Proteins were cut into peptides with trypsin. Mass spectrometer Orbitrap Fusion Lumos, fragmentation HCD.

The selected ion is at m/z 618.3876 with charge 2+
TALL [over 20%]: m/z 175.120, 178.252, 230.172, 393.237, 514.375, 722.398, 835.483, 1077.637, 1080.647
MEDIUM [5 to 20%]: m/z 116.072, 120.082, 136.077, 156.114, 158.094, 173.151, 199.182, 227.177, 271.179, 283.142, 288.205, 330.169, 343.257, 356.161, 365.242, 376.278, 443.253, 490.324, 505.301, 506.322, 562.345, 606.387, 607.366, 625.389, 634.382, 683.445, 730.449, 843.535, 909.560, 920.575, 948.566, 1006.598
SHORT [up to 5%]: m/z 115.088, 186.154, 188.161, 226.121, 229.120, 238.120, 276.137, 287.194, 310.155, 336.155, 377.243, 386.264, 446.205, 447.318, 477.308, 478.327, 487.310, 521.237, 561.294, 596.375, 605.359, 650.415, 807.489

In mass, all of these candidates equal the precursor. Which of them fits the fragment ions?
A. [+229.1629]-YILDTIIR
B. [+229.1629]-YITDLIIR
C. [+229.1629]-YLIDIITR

Candidate B. Match counts for b and y ions: 8 for A, 11 for B and 5 for C.

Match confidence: secure
Peak assignments: 136.077 = imm(Y), 158.094 = y(1)-NH3, 175.120 = y(1), 199.182 = LI-CO internal, 227.177 = LI internal, 229.120 = DL internal, 230.172 = whole tag, 271.179 = y(2)-NH3, 288.205 = y(2), 330.169 = ITD internal, 365.242 = a(1), 393.237 = b(1), 443.253 = ITDL internal, 478.327 = a(2), 506.322 = b(2), 514.375 = y(4), 607.366 = b(3), 722.398 = b(4), 730.449 = y(6), 807.489 = a(5), 835.483 = b(5), 843.535 = y(7), 920.575 = a(6), 948.566 = b(6)